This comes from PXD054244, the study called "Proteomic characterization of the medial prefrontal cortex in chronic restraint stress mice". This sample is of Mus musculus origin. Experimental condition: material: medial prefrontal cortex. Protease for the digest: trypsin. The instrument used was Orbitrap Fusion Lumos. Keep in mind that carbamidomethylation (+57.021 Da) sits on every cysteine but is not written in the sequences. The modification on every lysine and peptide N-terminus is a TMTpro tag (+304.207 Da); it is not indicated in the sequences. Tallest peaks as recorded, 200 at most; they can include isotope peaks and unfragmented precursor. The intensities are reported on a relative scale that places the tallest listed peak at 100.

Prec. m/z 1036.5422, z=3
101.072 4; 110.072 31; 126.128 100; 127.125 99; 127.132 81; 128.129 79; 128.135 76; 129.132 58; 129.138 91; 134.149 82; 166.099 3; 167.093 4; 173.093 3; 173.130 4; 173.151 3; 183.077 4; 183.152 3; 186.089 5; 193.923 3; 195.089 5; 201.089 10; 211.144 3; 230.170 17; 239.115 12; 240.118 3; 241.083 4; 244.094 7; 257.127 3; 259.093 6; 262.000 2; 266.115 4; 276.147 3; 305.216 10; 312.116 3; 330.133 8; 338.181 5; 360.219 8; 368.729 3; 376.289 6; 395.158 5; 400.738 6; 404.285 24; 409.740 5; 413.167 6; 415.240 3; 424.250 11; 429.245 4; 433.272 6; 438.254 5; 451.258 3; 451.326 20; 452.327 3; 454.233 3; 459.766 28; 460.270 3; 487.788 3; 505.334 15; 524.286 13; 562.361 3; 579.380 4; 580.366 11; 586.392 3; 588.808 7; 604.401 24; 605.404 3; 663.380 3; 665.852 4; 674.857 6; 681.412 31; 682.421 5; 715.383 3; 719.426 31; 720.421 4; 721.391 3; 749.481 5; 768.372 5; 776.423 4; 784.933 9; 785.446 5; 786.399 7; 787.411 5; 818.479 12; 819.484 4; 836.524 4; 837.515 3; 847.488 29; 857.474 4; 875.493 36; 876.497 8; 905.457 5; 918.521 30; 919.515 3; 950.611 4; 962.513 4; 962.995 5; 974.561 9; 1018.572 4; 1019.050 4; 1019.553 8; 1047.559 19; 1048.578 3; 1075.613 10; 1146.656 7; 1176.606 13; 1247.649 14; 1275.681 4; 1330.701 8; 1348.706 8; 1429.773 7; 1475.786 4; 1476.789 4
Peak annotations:
- 451.33: y1
- 580.37: y2
- 681.41: y3
- 818.48: y4
- 409.74: y4^2+
- 875.49: y5
- 438.25: y5^2+
- 974.56: y6
- 487.79: y6^2+
- 1075.61: y7
- 1146.66: y8
- 1275.68: y9
- 1475.79: y11
- 404.29: b1
- 505.33: b2
- 604.40: b3
- 719.43: b4
- 847.49: b5
- 918.52: b6
- 1047.56: b7
- 1176.61: b8
- 1247.65: b9
- 1348.71: b10
- 562.36: y2-18
- 400.74: y4-18^2+
- 857.47: y5-18
- 429.25: y5-18^2+
- 586.39: b3-18
- 1330.70: b10-18
- 1429.77: b11-18
- 376.29: a1
- 167.09: internal GH-28
- 173.09: internal AT
- 183.08: internal AE-18
- 186.09: internal GQ
- 195.09: internal GH
- 201.09: internal AE
- 239.12: internal HT
- 241.08: internal EE-18
- 244.09: internal DQ
- 257.13: internal GQA
- 259.09: internal EE
- 330.13: internal AEE
- 101.07: imm(Q)
- 110.07: imm(H)
- 305.22: cleaved tag
- 126.13: tag reporter
- 127.13: tag reporter
- 127.13: tag reporter
- 128.13: tag reporter
- 128.14: tag reporter
- 129.13: tag reporter
- 129.14: tag reporter
- 134.15: tag reporter
- 240.12: internal HT iso1
- 452.33: y1 iso1
- 605.40: b3 iso1
- 682.42: y3 iso1
- 819.48: y4 iso1
- 876.50: y5 iso1
- 1476.79: y11 iso1
Proposed peptide: VTVDQAEEATVGQAEEATVGHTEK
Estimated confidence: almost certain
Precursor error: +4.3 ppm | Share of listed intensity explained: 82% | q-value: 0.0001 | Protein match: A-kinase anchor protein 5 (Akap5, D3YVF0) | Position in protein: 515-538 | Organism: Mus musculus | Observed mass: 3106.605 Da